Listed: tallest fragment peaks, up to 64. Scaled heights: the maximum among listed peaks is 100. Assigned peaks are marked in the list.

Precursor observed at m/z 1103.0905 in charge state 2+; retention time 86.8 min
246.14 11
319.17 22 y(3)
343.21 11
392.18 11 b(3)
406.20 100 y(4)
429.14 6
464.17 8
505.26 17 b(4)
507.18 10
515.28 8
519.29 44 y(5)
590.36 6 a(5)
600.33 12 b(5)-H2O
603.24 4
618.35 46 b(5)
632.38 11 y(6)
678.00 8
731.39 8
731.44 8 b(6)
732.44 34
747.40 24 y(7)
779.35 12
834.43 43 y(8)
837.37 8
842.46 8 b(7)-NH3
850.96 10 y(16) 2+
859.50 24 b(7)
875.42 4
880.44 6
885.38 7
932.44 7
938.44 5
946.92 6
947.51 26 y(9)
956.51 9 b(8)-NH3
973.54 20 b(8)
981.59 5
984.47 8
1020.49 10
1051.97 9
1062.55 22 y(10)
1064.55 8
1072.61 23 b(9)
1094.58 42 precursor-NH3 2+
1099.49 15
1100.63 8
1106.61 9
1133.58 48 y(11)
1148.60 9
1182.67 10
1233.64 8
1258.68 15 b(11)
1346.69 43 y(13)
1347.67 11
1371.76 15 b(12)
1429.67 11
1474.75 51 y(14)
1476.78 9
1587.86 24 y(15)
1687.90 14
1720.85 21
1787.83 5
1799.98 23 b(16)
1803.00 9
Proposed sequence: LYDLLLQNVADLSDLISSGR (confidence 0.99)
Molecular formula: C97H161N25O33
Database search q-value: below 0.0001

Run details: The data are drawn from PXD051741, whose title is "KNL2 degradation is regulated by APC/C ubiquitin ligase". The specimen is from Arabidopsis thaliana. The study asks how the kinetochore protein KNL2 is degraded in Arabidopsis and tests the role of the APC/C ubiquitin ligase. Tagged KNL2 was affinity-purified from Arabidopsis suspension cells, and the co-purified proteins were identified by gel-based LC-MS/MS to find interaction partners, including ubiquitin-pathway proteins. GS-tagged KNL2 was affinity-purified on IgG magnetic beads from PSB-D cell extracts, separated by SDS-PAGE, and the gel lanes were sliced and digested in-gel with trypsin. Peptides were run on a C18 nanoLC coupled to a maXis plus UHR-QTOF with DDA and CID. The sample: extract: IgG bead affinity purification, in-gel tryptic digest. The digesting enzyme was trypsin. The instrument used was maXis.